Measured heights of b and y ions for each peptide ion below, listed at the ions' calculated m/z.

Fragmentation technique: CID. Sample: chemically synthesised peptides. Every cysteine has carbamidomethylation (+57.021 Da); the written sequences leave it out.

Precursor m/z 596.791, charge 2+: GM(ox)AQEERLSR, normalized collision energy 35
175.119[12%] = y1+
205.064[10%] = b2+
262.151[14%] = y2+
276.101[6%] = b3+
330.693[24%] = y5++
375.235[35%] = y3+
395.214[4%] = y6++
404.160[6%] = b4+
459.244[12%] = y7++
466.219[2%] = b8++
494.762[57%] = y8++
509.735[6%] = b9++
531.336[100%] = y4+
533.202[18%] = b5+
568.280[10%] = y9++
660.379[63%] = y5+
662.245[12%] = b6+
789.421[6%] = y6+
818.346[10%] = b7+
917.480[2%] = y7+
931.430[10%] = b8+
988.517[4%] = y8+
1018.462[37%] = b9+

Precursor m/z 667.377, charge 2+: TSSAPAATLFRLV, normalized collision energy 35
231.170[4%] = y2+
276.119[1%] = b3+
347.156[8%] = b4+
387.271[14%] = y3+
410.258[1%] = y7++
444.209[12%] = b5+
445.777[3%] = y8++
494.303[39%] = y9++
515.246[18%] = b6+
529.821[7%] = y10++
534.340[71%] = y4+
552.296[22%] = b11++
573.338[10%] = y11++
586.283[15%] = b7+
608.838[56%] = b12++
616.854[12%] = y12++
647.424[18%] = y5+
687.331[4%] = b8+
748.472[26%] = y6+
800.415[96%] = b9+
819.509[22%] = y7+
890.546[18%] = y8+
947.483[4%] = b10+
987.599[100%] = y9+
1058.636[4%] = y10+
1103.584[12%] = b11+
1145.668[7%] = y11+

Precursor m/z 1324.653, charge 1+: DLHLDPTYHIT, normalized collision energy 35
479.261[3%] = b4+
533.272[1%] = y4+
594.288[19%] = b5+
731.372[49%] = y6+
792.389[3%] = b7+
846.399[10%] = y7+
955.452[29%] = b8+
959.483[6%] = y8+
1092.511[72%] = b9+
1096.542[17%] = y9+
1205.595[100%] = b10+
1209.626[26%] = y10+

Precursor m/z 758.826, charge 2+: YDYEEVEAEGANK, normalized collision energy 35
261.156[8%] = y2+
279.098[12%] = b2+
332.193[5%] = y3+
389.214[38%] = y4+
409.206[1%] = y8++
442.161[12%] = b3+
518.257[30%] = y5+
538.249[2%] = y10++
571.203[22%] = b4+
589.294[57%] = y6+
619.780[29%] = y11++
700.246[40%] = b5+
718.337[100%] = y7+
799.314[49%] = b6+
817.405[67%] = y8+
928.357[34%] = b7+
946.448[60%] = y9+
999.394[22%] = b8+
1075.490[32%] = y10+
1128.437[33%] = b9+
1185.458[6%] = b10+
1238.554[29%] = y11+
1256.495[14%] = b11+
1353.580[5%] = y12+
1370.538[6%] = b12+

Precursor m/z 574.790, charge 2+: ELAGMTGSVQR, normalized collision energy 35
175.119[5%] = y1+
243.134[6%] = b2+
273.653[3%] = y5++
303.178[9%] = y2+
314.171[3%] = b3+
371.193[5%] = b4+
389.697[3%] = y7++
402.246[11%] = y3+
418.208[3%] = y8++
453.727[15%] = y9++
489.278[19%] = y4+
502.233[15%] = b5+
510.269[7%] = y10++
546.299[100%] = y5+
603.281[11%] = b6+
647.347[70%] = y6+
660.302[5%] = b7+
747.334[2%] = b8+
778.388[12%] = y7+
835.409[21%] = y8+
846.403[3%] = b9+
906.446[27%] = y9+
974.461[5%] = b10+
1019.530[4%] = y10+

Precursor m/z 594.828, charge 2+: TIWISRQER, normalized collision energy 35
175.119[24%] = y1+
215.139[14%] = b2+
304.162[5%] = y2+
338.180[5%] = y5++
379.221[2%] = b6++
394.722[16%] = y6++
401.218[28%] = b3+
432.220[22%] = y3+
487.762[66%] = y7++
507.772[3%] = b8++
514.302[7%] = b4+
544.304[17%] = y8++
675.353[14%] = y5+
757.436[16%] = b6+
788.437[12%] = y6+
885.494[9%] = b7+
974.517[10%] = y7+
1014.537[100%] = b8+

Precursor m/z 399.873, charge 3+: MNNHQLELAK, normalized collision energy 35
147.113[1%] = y1+
218.150[1%] = y2+
246.091[3%] = b2+
313.129[2%] = b5++
331.234[5%] = y3+
351.213[3%] = y6++
419.743[5%] = y7++
434.193[1%] = b7++
460.277[7%] = y4+
476.764[18%] = y8++
497.193[2%] = b4+
526.253[12%] = b9++
533.786[100%] = y9++
573.361[4%] = y5+
701.419[2%] = y6+

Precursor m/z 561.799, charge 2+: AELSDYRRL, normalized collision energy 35
201.087[11%] = b2+
288.203[5%] = y2+
304.187[61%] = y4++
314.171[5%] = b3+
361.701[3%] = y5++
405.217[34%] = y6++
461.759[100%] = y7++
496.251[16%] = b8++
516.230[5%] = b5+
607.367[13%] = y4+
835.394[5%] = b7+

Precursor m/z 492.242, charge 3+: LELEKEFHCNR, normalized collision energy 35
243.134[18%] = b2+
293.629[5%] = y4++
356.218[2%] = b3+
367.164[26%] = y5++
431.685[3%] = y6++
449.193[22%] = y3+
495.732[5%] = y7++
513.766[2%] = b8++
560.254[11%] = y8++
586.251[5%] = y4+
616.796[100%] = y9++
681.317[36%] = y10++
733.320[3%] = y5+
742.398[8%] = b6+
862.362[3%] = y6+

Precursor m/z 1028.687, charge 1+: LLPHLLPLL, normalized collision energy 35
455.323[1%] = y4+
461.287[19%] = b4+
574.371[38%] = b5+
687.455[100%] = b6+
784.508[5%] = b7+
802.519[40%] = y7+
897.592[13%] = b8+